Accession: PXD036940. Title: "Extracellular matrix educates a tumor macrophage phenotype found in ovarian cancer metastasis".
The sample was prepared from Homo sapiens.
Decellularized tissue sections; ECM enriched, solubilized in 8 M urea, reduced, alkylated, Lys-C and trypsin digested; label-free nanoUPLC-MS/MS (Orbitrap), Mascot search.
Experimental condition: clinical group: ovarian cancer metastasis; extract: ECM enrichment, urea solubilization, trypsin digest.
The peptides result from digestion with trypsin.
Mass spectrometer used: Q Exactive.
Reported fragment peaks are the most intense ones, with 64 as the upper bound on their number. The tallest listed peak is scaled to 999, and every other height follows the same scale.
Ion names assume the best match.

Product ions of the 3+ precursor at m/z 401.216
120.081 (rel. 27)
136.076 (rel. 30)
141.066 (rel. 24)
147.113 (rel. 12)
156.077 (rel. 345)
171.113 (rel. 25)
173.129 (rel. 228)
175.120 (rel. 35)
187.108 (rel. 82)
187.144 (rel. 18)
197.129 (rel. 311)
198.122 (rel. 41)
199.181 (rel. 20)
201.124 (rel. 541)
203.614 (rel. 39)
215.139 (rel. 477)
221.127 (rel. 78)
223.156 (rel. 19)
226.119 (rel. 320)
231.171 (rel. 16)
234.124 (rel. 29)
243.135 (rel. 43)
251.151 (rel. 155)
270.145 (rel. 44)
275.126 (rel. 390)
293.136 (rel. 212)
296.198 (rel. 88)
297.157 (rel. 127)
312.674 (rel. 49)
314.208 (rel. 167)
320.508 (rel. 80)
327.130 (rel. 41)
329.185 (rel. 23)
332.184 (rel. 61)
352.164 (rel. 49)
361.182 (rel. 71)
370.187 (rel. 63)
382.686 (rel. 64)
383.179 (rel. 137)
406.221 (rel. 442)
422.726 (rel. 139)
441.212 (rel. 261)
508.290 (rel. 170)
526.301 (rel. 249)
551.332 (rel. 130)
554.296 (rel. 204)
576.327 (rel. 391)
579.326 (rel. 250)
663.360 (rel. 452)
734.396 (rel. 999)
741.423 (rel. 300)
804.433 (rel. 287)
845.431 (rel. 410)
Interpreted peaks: y1 (156.077); GL internal (171.113); y3^2+ (203.614); a2 (215.139); LH-28 internal (223.156); PQ internal (226.119); b2 (243.135); LH internal (251.151); y2-18 (275.126); y2 (293.136); PQA internal (297.157); y9^3+ (320.508); ASGL internal (329.185); y6^2+ (332.184); y3 (406.221); y8-18^2+ (422.726); PQASG internal (441.212); PQASGL internal (554.296); y5 (576.327); y6 (663.360); y7 (734.396); y8-17 (845.431)
Assignment: ELPQASGLLHH
Match confidence: 99%
Elemental formula: C53H84N16O16
Monoisotopic mass: 1200.6251 Da
Explained intensity: 61%
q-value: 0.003
Observed mass: 1200.626 Da
Termini: one end was not made by the enzyme
Residues the ladder does not order: E1-L2, P3-Q4, G7-L8